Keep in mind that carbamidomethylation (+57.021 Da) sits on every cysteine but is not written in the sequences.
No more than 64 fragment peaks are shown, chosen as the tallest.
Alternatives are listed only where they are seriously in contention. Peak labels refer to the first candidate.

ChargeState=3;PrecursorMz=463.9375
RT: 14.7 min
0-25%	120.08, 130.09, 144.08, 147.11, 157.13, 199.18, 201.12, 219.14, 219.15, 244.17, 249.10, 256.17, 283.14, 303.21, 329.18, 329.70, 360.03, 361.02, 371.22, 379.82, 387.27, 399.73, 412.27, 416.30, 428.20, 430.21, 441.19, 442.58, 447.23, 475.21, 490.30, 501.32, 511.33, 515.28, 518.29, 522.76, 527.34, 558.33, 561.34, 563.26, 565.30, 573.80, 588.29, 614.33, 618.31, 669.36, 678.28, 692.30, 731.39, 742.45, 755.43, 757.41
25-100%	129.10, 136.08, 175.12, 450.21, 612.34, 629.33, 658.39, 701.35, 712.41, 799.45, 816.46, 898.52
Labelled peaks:
- y1, 175.12
- y3, 387.27
- y4, 501.32
- y7, 712.41
- y8, 799.45
- y9, 898.52
- y10++, 518.29
- y11-NH3++, 573.80
- a2, 199.18
Peptide matches:
1. ILQHVSGGPNIVR - confident
Modifications: none
Explained intensity: 29%
Bonds covered: 7 of 12
Source protein: non-specific serine/threonine protein kinase (CHLRE_12g549800v5, A0A2K3D697)
Taxon: Chlamydomonas reinhardtii
Observed mass: 1388.791 Da

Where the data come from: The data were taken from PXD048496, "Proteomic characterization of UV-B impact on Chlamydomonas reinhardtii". In terms of species, the sample is from Chlamydomonas reinhardtii. Cells disrupted with glass beads; membrane-enriched pellet solubilized in SDS/Laemmli, stacked in NuPAGE gel, in-gel trypsin digestion; nanoLC-MS/MS on a C18 column with 120-min gradient, Q Exactive HF, label-free. Recorded for this sample: material: cells, membrane-enriched pellet; treatment: control (UV-B blocked); time: 16 h; medium: High Salt Medium. The digest was prepared with trypsin. Acquired on Q Exactive HF.